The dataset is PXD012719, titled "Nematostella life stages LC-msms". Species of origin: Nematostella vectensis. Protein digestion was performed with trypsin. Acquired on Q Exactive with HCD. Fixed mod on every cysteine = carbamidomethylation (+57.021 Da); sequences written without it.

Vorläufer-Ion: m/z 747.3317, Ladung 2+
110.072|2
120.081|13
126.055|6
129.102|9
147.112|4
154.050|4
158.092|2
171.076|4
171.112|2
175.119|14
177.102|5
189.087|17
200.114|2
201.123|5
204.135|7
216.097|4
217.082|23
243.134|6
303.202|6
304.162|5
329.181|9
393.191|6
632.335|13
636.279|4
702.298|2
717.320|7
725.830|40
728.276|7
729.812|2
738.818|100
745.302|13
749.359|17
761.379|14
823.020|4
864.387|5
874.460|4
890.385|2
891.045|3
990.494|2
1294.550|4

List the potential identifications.
(carb)-RGCNVDINEMSR
Match confidence: 90%

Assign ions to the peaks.
175.119 → y1
393.191 → y3
636.279 → y5
749.359 → y6
864.387 → y7
1294.550 → y11
200.114 → b1
745.302 → b6
158.092 → y1-NH3
728.276 → b6-NH3
738.818 → p-NH3++